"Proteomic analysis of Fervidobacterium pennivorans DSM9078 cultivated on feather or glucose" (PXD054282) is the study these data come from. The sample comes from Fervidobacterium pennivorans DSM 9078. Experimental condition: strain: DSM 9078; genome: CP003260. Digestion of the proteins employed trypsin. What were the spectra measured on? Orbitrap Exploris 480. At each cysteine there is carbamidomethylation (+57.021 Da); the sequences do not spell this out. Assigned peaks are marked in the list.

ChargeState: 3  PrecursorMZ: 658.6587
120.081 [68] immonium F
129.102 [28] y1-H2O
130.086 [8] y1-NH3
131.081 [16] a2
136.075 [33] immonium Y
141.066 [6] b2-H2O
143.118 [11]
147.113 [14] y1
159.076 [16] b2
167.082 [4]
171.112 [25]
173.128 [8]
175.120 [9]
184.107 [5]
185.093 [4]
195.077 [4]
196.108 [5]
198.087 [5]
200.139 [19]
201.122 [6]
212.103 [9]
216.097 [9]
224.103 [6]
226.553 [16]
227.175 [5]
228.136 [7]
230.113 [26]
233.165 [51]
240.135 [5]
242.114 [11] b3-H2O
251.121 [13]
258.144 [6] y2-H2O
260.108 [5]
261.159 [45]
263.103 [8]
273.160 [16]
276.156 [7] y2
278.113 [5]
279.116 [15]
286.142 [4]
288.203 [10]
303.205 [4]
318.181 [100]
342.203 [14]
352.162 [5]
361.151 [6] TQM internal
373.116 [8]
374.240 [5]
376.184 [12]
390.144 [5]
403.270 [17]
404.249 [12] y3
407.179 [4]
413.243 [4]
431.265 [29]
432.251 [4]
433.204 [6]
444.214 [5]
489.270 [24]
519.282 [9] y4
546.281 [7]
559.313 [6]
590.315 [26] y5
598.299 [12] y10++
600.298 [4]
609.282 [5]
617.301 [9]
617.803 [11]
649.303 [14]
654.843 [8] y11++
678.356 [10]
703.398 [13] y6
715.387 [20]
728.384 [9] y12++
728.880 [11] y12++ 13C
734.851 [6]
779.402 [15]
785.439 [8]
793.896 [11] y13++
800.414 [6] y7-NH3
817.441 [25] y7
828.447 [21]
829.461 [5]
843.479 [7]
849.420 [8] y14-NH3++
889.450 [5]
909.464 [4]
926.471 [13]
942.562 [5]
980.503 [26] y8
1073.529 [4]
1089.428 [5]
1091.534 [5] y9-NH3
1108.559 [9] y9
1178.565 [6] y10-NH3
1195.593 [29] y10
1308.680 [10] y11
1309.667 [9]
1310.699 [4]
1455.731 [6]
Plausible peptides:
- GTTQMFLSQYNIADKEK	99%
Elemental formula: C86H136N22O29S
Mass error: -1.1 ppm
Share of listed intensity explained: 36%
Bond coverage: 14 of 16
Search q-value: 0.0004
From protein: Alkaline phosphatase (Ferpe_2003, H9UEV8)
Protein positions: 319-335
Species: Fervidobacterium pennivorans
Order not fixed by the main ion series: G1-T2, T3-Q4
Another precursor seems to contribute: QNM[Oxidation]FTNFEIR, charge 2, m/z 658.31; its peaks: 175.120 y1, 288.203 y2, 390.144 b3, 678.356 y5, 779.402 y6, 926.471 y7